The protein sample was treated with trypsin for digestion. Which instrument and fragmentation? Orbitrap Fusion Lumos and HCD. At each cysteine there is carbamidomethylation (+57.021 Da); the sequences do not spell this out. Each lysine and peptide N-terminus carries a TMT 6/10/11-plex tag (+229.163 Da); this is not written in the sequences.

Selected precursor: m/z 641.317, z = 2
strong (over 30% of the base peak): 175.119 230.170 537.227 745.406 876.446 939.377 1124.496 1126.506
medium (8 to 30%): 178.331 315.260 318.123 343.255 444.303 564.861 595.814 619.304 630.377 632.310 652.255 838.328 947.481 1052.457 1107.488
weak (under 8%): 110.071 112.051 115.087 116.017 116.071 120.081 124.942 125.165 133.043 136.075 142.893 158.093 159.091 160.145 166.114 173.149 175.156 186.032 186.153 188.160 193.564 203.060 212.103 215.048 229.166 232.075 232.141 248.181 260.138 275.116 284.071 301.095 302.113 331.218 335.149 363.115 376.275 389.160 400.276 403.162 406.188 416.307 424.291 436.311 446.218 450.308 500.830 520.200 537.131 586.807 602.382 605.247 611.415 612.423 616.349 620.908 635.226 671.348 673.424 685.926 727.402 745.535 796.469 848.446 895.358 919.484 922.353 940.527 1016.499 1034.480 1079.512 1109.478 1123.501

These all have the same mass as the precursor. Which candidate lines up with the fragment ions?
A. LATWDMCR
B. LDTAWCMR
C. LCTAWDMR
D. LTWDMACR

D.

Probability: 0.99
Peaks accounted for:
133.043  immonium C(cam)
158.093  y1-NH3+
159.091  immonium W
175.119  y1+
230.170  intact tag
232.075  int AC
302.113  int WD
315.260  a1+
318.123  y2-NH3+
335.149  y2+
343.255  b1+
363.115  int MAC
389.160  y3-NH3+
403.162  int TWD
406.188  y3+
416.307  a2+
444.303  b2+
520.200  y4-NH3+
537.227  y4+
602.382  a3+
630.377  b3+
632.310  p-H2O++
635.226  y5-NH3+
652.255  y5+
727.402  b4-H2O+
745.406  b4+
838.328  y6+
848.446  a5+
876.446  b5+
919.484  a6+
922.353  y7-NH3+
939.377  y7+
947.481  b6+